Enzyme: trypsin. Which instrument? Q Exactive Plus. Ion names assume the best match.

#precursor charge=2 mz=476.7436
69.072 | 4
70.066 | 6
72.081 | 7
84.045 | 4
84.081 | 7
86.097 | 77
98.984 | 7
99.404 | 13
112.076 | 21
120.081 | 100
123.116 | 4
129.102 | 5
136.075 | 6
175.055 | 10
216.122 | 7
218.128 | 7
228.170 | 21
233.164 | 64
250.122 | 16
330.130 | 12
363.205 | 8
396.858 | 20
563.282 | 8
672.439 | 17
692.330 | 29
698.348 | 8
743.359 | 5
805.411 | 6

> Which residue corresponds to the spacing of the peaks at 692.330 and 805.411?
A residue mass of 113.084, that of leucine or isoleucine (L/I), matches the observed gap of 113.081.

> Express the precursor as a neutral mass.
Evaluating 2 × (m/z − 1.00728) gives 951.473 Da.

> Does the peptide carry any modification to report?
No, none.

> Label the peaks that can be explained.
y2 (250.122), y3 (363.205), y5 (563.282), y6 (692.330), y7 (805.411), y1-18 (129.102), a2 (233.164), internal EAE (330.130), immonium E-18 (84.045), immonium K-17 (84.081), immonium L/I (86.097), immonium F (120.081)

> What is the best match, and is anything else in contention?
FIEAELCK, 99%

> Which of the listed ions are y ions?
y2, y3, y5, y6 and y7.

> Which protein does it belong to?
Glutathione synthetase (gss, P35668), residues 222 to 229; the same sequence is also encoded elsewhere (other genes: 1).

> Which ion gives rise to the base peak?
mz=120.081; ion=immonium F; description=the immonium ion of phenylalanine

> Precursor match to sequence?
Calculation gives m/z 476.7441, hence an error of -1.0 ppm.